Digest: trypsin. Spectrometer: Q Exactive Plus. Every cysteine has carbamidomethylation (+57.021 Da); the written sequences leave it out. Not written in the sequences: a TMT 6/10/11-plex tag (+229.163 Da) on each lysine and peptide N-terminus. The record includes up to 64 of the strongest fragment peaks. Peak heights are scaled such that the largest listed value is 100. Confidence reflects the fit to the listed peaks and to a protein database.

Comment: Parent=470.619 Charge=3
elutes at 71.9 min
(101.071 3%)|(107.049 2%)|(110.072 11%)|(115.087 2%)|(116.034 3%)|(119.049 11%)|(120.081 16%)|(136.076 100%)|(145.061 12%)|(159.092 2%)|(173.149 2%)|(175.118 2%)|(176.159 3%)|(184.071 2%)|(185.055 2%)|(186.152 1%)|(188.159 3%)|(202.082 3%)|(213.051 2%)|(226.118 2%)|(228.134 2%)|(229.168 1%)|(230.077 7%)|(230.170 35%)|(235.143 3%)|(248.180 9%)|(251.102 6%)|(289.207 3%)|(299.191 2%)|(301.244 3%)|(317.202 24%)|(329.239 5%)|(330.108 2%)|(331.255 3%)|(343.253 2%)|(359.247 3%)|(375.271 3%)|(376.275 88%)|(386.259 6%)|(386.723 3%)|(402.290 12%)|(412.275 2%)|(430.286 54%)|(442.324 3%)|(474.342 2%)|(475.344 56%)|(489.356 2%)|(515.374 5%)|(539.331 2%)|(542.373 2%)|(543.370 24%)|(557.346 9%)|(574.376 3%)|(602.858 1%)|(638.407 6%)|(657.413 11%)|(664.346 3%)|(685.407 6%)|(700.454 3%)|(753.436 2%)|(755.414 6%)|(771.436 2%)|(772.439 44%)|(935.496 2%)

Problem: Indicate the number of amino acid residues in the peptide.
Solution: Number of residues: 8.

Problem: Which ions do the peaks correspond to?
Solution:
136.076 imm(Y)
202.082 int(ND-CO)
228.134 int(IN)
230.077 int(ND)
230.170 whole tag
289.207 a1
317.202 b1
359.247 y1-NH3
376.275 y1
402.290 a2
412.275 b2-H2O
430.286 b2
475.344 y2
515.374 a3
543.370 b3
638.407 y3
657.413 b4
753.436 y4
755.414 b5-NH3
772.439 b5
935.496 b6

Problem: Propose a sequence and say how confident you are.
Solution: SLINDYVK
Reliability: 99%

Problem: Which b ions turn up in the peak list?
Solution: b1, b2, b3, b4, b5 and b6.

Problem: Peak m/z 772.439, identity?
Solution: At m/z 772.439 the ion is b5, which denotes the first 5 residues (SLIND), charge 1+.

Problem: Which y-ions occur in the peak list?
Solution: y1, y2, y3 and y4.